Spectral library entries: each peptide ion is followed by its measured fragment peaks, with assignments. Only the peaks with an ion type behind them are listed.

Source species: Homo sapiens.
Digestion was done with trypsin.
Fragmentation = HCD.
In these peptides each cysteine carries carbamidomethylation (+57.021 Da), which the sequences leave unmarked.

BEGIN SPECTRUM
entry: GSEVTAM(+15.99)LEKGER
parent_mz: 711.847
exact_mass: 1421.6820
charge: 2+
102.055 = 21 <E immonium>
127.050 = 20 <b2-H2O>
145.061 = 16 <b2>
175.119 = 21 <y1>
183.112 = 5 <int VT-H2O>
201.122 = 11 <int VT>
256.093 = 91 <b3-H2O>
274.103 = 91 <b3>
345.177 = 11 <a4>
361.182 = 25 <y3>
373.171 = 22 <b4>
439.723 = 9 <y7++>
443.239 = 21 <y8-CH4SO++>
456.207 = 8 <b5-H2O>
474.218 = 13 <b5>
475.244 = 9 <y8++>
489.277 = 26 <y4>
493.768 = 14 <y9-CH4SO++>
525.765 = 31 <y9++>
527.250 = 9 <b6-H2O>
543.303 = 9 <y10-CH4SO++>
545.261 = 7 <b6>
575.299 = 24 <y10++>
607.825 = 10 <y11-CH4SO++>
618.320 = 33 <y5>
639.818 = 9 <y11++>
640.325 = 9 <y11++ iso1>
679.847 = 75 <precursor-CH4SO++>
702.842 = 14 <precursor-H2O++>
731.404 = 36 <y6>
814.441 = 31 <y7-CH4SO>
878.439 = 32 <y7>
885.478 = 43 <y8-CH4SO>
949.475 = 53 <y8>
986.525 = 75 <y9-CH4SO>
1050.522 = 100 <y9>
1085.594 = 15 <y10-CH4SO>
1149.587 = 16 <y10>
END SPECTRUM
Confidence in the match: 0.99

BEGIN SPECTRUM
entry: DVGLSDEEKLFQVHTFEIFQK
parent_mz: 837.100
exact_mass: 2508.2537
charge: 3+
110.072 = 9 <H immonium>
120.081 = 18 <F immonium>
129.103 = 29 <y1-H2O>
130.087 = 8 <y1-NH3>
147.113 = 11 <y1>
187.108 = 100 <a2>
215.103 = 50 <b2>
257.161 = 6 <y2-H2O>
258.146 = 7 <y2-NH3>
272.125 = 80 <b3>
275.172 = 6 <y2>
276.135 = 5 <int FQ>
357.212 = 10 <int VGLS>
422.240 = 24 <y3>
525.275 = 10 <y8++>
535.319 = 18 <y4>
765.731 = 37 <y19+++>
766.062 = 62 <y19+++ iso1>
799.401 = 10 <b14++>
831.418 = 24 <precursor-NH3+++>
897.474 = 7 <y14++>
912.482 = 20 <y7>
1019.513 = 22 <y16++>
1044.528 = 7 <b18++>
1049.545 = 27 <y8>
1063.038 = 53 <y17++>
1148.078 = 34 <y19++>
1148.597 = 67 <y9>
END SPECTRUM
Confidence in the match: 0.99

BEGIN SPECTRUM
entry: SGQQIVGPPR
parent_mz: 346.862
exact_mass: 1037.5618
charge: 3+
127.087 = 8 <int GP-CO>
145.061 = 6 <b2>
155.082 = 5 <int GP>
158.092 = 1 <y1-NH3>
175.119 = 18 <y1>
185.116 = 2 <y3++>
186.088 = 2 <int GQ>
255.148 = 2 <y2-NH3>
257.125 = 8 <int QQ>
272.171 = 9 <y2>
273.120 = 15 <b3>
341.184 = 2 <precursor-NH3+++>
352.198 = 3 <y3-NH3>
369.225 = 13 <y3>
383.167 = 2 <b4-H2O>
384.154 = 2 <b4-NH3>
401.178 = 31 <b4>
409.217 = 2 <y4-NH3>
426.247 = 100 <y4>
486.267 = 3 <a5>
497.236 = 2 <b5-NH3>
514.264 = 11 <b5>
525.315 = 31 <y5>
END SPECTRUM
Confidence in the match: 0.99

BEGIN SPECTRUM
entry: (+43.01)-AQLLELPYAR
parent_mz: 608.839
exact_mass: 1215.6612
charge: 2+
101.071 = 34 <Q immonium>
115.050 = 25 <b1>
136.076 = 3 <Y immonium>
158.092 = 3 <y1-NH3>
175.119 = 26 <y1>
199.180 = 5 <int LL-CO>
211.144 = 3 <int LP>
214.155 = 5 <int QL-CO>
215.114 = 11 <a2>
215.139 = 3 <int LE-CO>
225.123 = 2 <int LE-H2O>
226.082 = 6 <b2-NH3>
227.175 = 5 <int LL>
229.129 = 6 <y2-NH3>
233.128 = 11 <int PY-CO>
235.107 = 2 <int YA>
242.150 = 3 <int QL>
243.109 = 100 <b2>
243.134 = 12 <int LE>
246.156 = 4 <y2>
261.123 = 11 <int PY>
328.198 = 5 <a3>
332.160 = 10 <int PYA>
338.205 = 2 <int LLE-H2O>
339.166 = 4 <b3-NH3>
340.188 = 2 <int ELP>
356.193 = 43 <b3>
356.219 = 7 <int LLE>
392.193 = 4 <y3-NH3>
409.220 = 2 <y3>
469.278 = 8 <b4>
489.246 = 33 <y4-NH3>
506.272 = 50 <y4>
602.329 = 5 <y5-NH3>
619.356 = 48 <y5>
730.390 = 7 <y6-H2O>
748.400 = 73 <y6>
861.484 = 66 <y7>
974.567 = 34 <y8>
1085.594 = 2 <y9-NH3>
END SPECTRUM
Confidence in the match: 0.99

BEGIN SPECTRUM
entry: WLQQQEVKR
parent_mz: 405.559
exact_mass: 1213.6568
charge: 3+
159.091 = 79 <W immonium>
175.119 = 40 <y1>
201.644 = 5 <y3++>
242.149 = 15 <int LQ>
257.123 = 9 <int QQ>
257.160 = 9 <y4-H2O++>
272.175 = 47 <a2>
300.169 = 4 <b2>
303.214 = 24 <y2>
321.187 = 4 <y5-H2O++>
321.681 = 11 <y5-NH3++>
385.218 = 17 <y6-H2O++>
385.714 = 21 <y6-NH3++>
394.221 = 16 <y6++>
399.883 = 67 <precursor-NH3+++>
402.282 = 30 <y3>
449.248 = 76 <y7-H2O++>
449.743 = 100 <y7-NH3++>
458.253 = 26 <y7++>
506.285 = 4 <y8-NH3++>
514.796 = 71 <y8++>
531.325 = 32 <y4>
642.357 = 9 <y5-NH3>
659.384 = 39 <y5>
770.412 = 13 <y6-NH3>
787.440 = 52 <y6>
END SPECTRUM
Confidence in the match: 0.99